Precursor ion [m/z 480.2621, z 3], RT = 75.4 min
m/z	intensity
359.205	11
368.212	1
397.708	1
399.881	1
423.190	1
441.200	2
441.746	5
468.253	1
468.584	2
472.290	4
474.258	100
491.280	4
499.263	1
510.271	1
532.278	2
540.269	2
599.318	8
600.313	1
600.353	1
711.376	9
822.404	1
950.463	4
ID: not identified
Neutral mass: 1437.764 Da

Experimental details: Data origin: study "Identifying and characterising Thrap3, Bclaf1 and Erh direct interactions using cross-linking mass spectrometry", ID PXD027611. The sample analysed here came from Mus musculus. Experimental condition: strain: mouse embryonic stem cells; material: nuclear extract; treatment: DSSO cross-linking; extract: anti-ARID1A immunoprecipitation, high-pH reversed-phase fractionated. The peptides come from proteins digested with trypsin. Mass spectrometer Orbitrap Fusion Lumos, fragmentation CID.